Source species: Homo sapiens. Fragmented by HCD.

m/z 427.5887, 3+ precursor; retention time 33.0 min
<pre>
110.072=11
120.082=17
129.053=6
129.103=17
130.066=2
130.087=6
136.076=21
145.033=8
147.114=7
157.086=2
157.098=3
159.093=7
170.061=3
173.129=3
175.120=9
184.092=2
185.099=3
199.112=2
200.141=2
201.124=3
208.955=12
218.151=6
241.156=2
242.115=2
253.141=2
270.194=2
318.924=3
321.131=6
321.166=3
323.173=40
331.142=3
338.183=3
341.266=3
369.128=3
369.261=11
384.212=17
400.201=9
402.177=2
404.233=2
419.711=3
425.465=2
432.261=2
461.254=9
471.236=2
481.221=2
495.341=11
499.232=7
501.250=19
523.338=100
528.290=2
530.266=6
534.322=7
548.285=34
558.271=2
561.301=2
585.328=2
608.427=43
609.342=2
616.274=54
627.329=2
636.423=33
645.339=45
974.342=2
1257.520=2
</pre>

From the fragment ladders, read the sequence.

The precursor, m/z 427.5887 with charge state 3+, has neutral mass 1279.744 Da.

From the C-terminus, the y series, with water plus one proton (19.018) as its origin:
y1 147.114: +128.096 = K
y2 218.151: +71.037 = A
y3 404.233: +186.082 = W
y4 461.254: +57.021 = G
y5 548.285: +87.031 = S
y6 645.339: +97.054 = P
Subtract the last y ion from the whole peptide (MH+): 635.41 = an unread stretch

b series, read from the N-terminus, starting from a proton (1.007):
b2 270.194: +269.187 = tentatively L/I + R, order unknown
b3 369.261: +99.067 = V
b5 523.338: +154.077 = tentatively G + P, order unknown
b6 636.423: +113.085 = L/I

What the steps support is <gap 269.187>V<gap 154.077>LPSGWAK; they leave the rest open. Leu and Ile weigh the same, so both are written L.

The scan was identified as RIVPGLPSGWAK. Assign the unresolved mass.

RI weighs 269.185, for the gap of 269.187.
PG weighs 154.074, for the gap of 154.077.
Total: 1279.740 Da calculated, 1279.744 Da from the precursor.

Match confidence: 0.99
Ions assigned: 147.114 -> y(1), 218.151 -> y(2), 404.233 -> y(3), 461.254 -> y(4), 548.285 -> y(5), 645.339 -> y(6), 323.173 -> y(6)++, 270.194 -> b(2), 369.261 -> b(3), 523.338 -> b(5), 636.423 -> b(6), 129.103 -> y(1)-H2O, 130.087 -> y(1)-NH3, 200.141 -> y(2)-H2O, 201.124 -> y(2)-NH3, 627.329 -> y(6)-H2O, 341.266 -> a(3), 495.341 -> a(5), 608.427 -> a(6), 242.115 -> int(PSG), 331.142 -> int(SGW), 402.177 -> int(SGWA), 499.232 -> int(PSGWA), 159.093 -> W immonium